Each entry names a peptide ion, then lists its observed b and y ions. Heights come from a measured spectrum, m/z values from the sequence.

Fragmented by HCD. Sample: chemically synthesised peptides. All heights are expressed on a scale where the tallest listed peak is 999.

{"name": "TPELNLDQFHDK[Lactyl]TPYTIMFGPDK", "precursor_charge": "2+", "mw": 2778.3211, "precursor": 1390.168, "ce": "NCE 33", "peaks": [[147.11, 97, "y1+"], [199.11, 160, "b2+"], [262.14, 152, "y2+"], [328.15, 196, "b3+"], [359.19, 438, "y3+"], [416.21, 999, "y4+"], [441.23, 120, "b4+"], [555.28, 149, "b5+"], [563.28, 641, "y5+"], [668.36, 75, "b6+"], [694.32, 523, "y6+"], [783.39, 142, "b7+"], [806.39, 57, "b13++"], [807.41, 137, "y7+"], [861.41, 41, "y14++"], [908.45, 163, "y8+"], [911.45, 70, "b8+"], [1058.52, 54, "b9+"], [1113.03, 82, "y18++"], [1168.57, 599, "y10+"], [1170.05, 41, "y19++"], [1195.57, 88, "b10+"], [1226.60, 44, "y20++"], [1269.62, 239, "y11+"], [1310.60, 130, "b11+"], [1339.64, 39, "y22++"], [1469.73, 107, "y12+"], [1510.72, 121, "b12+"], [1584.76, 118, "y13+"], [1611.76, 145, "b13+"], [1721.82, 133, "y14+"], [1868.89, 53, "y15+"]]}

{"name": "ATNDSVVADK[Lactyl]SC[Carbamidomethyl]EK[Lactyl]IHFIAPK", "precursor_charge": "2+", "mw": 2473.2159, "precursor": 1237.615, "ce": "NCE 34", "peaks": [[147.11, 311, "y1+"], [173.09, 179, "b2+"], [244.17, 928, "y2+"], [287.14, 125, "b3+"], [315.20, 772, "y3+"], [402.16, 528, "b4+"], [428.29, 257, "y4+"], [489.19, 309, "b5+"], [575.36, 342, "y5+"], [588.26, 364, "b6+"], [712.41, 999, "y6+"], [758.37, 139, "b8+"], [825.50, 266, "y7+"], [1116.04, 229, "b19++"]]}

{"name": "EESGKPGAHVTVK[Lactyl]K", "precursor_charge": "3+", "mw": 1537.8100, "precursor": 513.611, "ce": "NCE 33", "peaks": [[147.11, 336, "y1+"], [259.09, 108, "b2+"], [347.23, 505, "y2+"], [392.24, 157, "y6++"], [446.30, 144, "y3+"], [456.27, 59, "y8++"], [504.80, 999, "y9++"], [547.34, 571, "y4+"], [568.84, 48, "y10++"], [597.35, 91, "y11++"], [640.87, 333, "y12++"], [646.41, 380, "y5+"], [783.47, 77, "y6+"], [911.53, 68, "y8+"], [1008.58, 469, "y9+"]]}

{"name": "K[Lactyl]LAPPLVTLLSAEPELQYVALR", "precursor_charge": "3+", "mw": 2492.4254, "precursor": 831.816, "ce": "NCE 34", "peaks": [[175.12, 83, "y1+"], [288.20, 31, "y2+"], [290.18, 42, "b5++"], [314.21, 80, "b2+"], [346.72, 18, "b6++"], [359.24, 75, "y3+"], [385.24, 119, "b3+"], [396.25, 95, "b7++"], [446.78, 225, "b8++"], [458.31, 48, "y4+"], [482.30, 27, "b4+"], [503.32, 30, "b9++"], [544.81, 84, "y9++"], [559.86, 11, "b10++"], [579.35, 52, "b5+"], [603.38, 25, "b11++"], [621.37, 71, "y5+"], [692.43, 254, "b6+"], [749.43, 70, "y6+"], [791.50, 178, "b7+"], [862.51, 138, "y7+"], [892.55, 186, "b8+"], [991.56, 55, "y8+"], [1005.63, 56, "b9+"], [1055.10, 7, "y19++"], [1088.61, 999, "y9+"], [1090.62, 182, "y20++"], [1118.72, 19, "b10+"], [1205.75, 4, "b11+"], [1217.65, 216, "y10+"], [1288.69, 155, "y11+"], [1375.72, 248, "y12+"], [1405.83, 7, "b13+"], [1488.81, 73, "y13+"], [1601.89, 7, "y14+"]]}

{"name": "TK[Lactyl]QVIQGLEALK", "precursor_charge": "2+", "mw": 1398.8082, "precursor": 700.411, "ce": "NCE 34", "peaks": [[147.11, 233, "y1+"], [260.20, 147, "y2+"], [302.17, 999, "b2+"], [331.23, 170, "y3+"], [414.23, 35, "b7++"], [430.23, 631, "b3+"], [460.28, 175, "y4+"], [529.30, 134, "b4+"], [573.36, 50, "y5+"], [630.38, 402, "y6+"], [642.38, 24, "b5+"], [758.44, 257, "y7+"], [770.44, 39, "b6+"], [827.46, 31, "b7+"], [871.52, 629, "y8+"], [970.59, 434, "y9+"], [1098.65, 568, "y10+"]]}

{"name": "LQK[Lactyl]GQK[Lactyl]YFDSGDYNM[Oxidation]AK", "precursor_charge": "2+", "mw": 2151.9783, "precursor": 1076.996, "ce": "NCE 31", "peaks": [[147.11, 254, "y1+"], [218.15, 163, "y2+"], [242.15, 674, "b2+"], [365.19, 126, "y3+"], [442.27, 999, "b3+"], [479.23, 299, "y4+"], [499.29, 231, "b4+"], [569.30, 83, "b8++"], [582.24, 16, "y10++"], [627.35, 476, "b5+"], [642.29, 178, "y5+"], [756.35, 121, "b12++"], [757.32, 86, "y6+"], [814.34, 547, "y7+"], [827.46, 333, "b6+"], [901.37, 313, "y8+"], [956.43, 391, "y15++"], [990.53, 153, "b7+"], [1003.94, 40, "b16++"], [1016.40, 589, "y9+"], [1163.47, 885, "y10+"], [1252.62, 28, "b9+"], [1326.53, 709, "y11+"], [1511.70, 28, "b12+"], [1526.65, 328, "y12+"], [1654.71, 70, "y13+"], [1711.73, 213, "y14+"], [1911.84, 31, "y15+"]]}

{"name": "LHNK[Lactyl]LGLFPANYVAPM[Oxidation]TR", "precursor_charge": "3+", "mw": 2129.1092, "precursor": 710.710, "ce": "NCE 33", "peaks": [[175.12, 429, "y1+"], [212.10, 142, "y3++"], [251.15, 385, "b2+"], [260.63, 108, "y4++"], [365.19, 126, "b3+"], [520.25, 459, "y4+"], [565.31, 212, "b4+"], [568.28, 226, "y10++"], [591.29, 826, "y5+"], [678.39, 155, "b5+"], [690.36, 756, "y6+"], [720.89, 116, "b12++"], [735.41, 275, "b6+"], [848.50, 744, "b7+"], [853.42, 376, "y7+"], [967.47, 407, "y8+"], [995.57, 999, "b8+"], [1038.50, 174, "y9+"], [1135.56, 194, "y10+"]]}